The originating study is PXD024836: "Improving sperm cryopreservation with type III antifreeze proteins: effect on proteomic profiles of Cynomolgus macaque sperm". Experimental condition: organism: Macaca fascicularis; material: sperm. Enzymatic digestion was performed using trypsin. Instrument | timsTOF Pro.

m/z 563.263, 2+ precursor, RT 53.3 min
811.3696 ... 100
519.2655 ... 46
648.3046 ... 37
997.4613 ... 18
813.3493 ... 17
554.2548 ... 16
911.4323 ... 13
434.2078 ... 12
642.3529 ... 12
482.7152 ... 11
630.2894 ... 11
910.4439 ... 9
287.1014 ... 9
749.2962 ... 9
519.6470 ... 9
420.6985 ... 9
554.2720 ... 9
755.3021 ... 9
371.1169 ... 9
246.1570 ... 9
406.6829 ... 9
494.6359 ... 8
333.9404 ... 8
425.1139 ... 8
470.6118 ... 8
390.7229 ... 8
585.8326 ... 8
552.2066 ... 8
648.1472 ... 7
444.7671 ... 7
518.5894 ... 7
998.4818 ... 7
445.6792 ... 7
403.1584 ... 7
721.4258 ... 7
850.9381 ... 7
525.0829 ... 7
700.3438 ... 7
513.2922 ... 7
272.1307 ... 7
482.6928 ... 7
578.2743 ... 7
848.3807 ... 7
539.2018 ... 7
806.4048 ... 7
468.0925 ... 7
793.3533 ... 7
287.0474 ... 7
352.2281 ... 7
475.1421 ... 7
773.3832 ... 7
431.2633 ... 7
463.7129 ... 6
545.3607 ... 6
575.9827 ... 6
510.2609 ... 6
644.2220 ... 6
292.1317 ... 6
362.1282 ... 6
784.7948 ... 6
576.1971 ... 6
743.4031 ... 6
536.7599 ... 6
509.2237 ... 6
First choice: QSVYEC(cam)IAR
P(correct): 99%
Molecular formula: C47H76N14O16S | Share of listed intensity explained: 40% | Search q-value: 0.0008
Ion assignments: 246.1570 is y2 | 519.2655 is y4 | 648.3046 is y5 | 811.3696 is y6 | 910.4439 is y7 | 997.4613 is y8 | 630.2894 is y5-H2O | 793.3533 is y6-H2O | 749.2962 is b6-H2O | 554.2720 is precursor-H2O++ | 403.1584 is int. EC(cam)I | 552.2066 is int. VYEC(cam)